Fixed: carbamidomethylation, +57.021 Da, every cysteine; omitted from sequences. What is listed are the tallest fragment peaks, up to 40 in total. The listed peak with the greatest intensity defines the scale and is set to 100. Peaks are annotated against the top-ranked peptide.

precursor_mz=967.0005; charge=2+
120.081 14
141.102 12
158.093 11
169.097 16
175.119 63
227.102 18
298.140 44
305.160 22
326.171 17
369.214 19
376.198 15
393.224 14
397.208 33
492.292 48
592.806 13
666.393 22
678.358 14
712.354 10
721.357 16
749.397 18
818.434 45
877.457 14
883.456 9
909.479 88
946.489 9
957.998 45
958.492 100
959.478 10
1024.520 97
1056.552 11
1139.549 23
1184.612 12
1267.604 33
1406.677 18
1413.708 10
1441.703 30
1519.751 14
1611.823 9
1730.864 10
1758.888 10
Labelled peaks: 175.119 is y1 +R, 393.224 is y3 +AF, 492.292 is y4 +V, 678.358 is y6 +GE, 749.397 is y7 +A, 877.457 is y8 +Q, 1024.520 is y9 +F, 1139.549 is y10 +D, 1267.604 is y11 +Q, 712.354 is y12^2+ +R, 818.434 is y14^2+ +VI, 169.097 is b2 +AP, 298.140 is b3 +E, 397.208 is b4 +V, 666.393 is b6 +IR, 909.479 is b8 +QD, 1056.552 is b9 +F, 1184.612 is b10 +Q, 592.806 is b10^2+, 1441.703 is b13 +AGE, 721.357 is b13^2+, 1611.823 is b15 +VA, 1758.888 is b16 +F, 158.093 is y1-NH3, 305.160 is y2-NH3, 376.198 is y3-NH3, 1406.677 is y12-NH3, 141.102 is a2, 369.214 is a4, 1413.708 is a13, 957.998 is precursor-H2O^2+, 958.492 is precursor-NH3^2+, 227.102 is internal PE, 326.171 is internal PEV, 120.081 is imm(F)
Top hit: APEVIRQDFQAGEVAFR [almost certain, 99%]
Molecular formula: C86H133N25O26; Monoisotopic mass: 1931.9854 Da; Bond coverage: 14 of 16; Order not fixed by the main ion series: A1-P2, G12-E13

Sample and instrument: Fragmentation mode: HCD. Origin: chemical peptide synthesis.